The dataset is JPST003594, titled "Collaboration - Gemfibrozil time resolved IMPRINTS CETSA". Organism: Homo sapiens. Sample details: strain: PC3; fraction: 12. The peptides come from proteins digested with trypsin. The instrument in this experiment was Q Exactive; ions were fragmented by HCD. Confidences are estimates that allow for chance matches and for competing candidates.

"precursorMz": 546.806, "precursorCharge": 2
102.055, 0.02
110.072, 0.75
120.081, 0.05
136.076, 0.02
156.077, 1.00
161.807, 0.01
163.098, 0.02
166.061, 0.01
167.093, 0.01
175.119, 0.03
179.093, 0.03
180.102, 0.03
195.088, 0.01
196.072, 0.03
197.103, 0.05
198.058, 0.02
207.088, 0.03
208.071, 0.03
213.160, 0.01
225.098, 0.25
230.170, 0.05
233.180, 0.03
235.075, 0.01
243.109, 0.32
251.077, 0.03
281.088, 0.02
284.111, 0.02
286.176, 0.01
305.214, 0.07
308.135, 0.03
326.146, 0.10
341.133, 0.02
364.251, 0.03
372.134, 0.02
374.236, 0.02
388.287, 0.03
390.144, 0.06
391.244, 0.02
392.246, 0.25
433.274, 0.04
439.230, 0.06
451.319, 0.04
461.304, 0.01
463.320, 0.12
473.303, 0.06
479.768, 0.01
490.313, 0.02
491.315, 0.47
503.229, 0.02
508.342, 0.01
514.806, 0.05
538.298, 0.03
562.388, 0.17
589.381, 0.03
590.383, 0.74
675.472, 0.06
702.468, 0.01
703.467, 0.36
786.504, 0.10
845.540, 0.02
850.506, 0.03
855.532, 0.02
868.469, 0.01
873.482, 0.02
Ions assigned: y1 +H = 156.08, y2 +S = 243.11, y3 +M[Oxidation] = 390.14, y4 +L = 503.23, b1 +[TMTpro]-S = 392.25, b2 +V = 491.32, b3 +V = 590.38, b4 +L = 703.47, b5 +M[Oxidation] = 850.51, y2-H2O = 225.10, y3-CH4SO = 326.15, y3-H2O = 372.13, y4-CH4SO = 439.23, y5-CH4SO = 538.30, b2-H2O = 473.30, b5-CH4SO = 786.50, a1 = 364.25, a2 = 463.32, a3 = 562.39, a4 = 675.47, parent-CH4SO++ = 514.81, internal VL = 213.16, internal M[Oxidation]S = 235.08, H immonium = 110.07, tag ion = 305.21
Interpretation: [TMTpro]-SVVLM[Oxidation]SH
Chance of being right: 99%
Chemical formula: C41[13C]7H82N10[15N]2O14S | Calculated monoisotopic mass: 1091.5970 Da | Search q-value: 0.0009 | Neutral mass: 1091.597 Da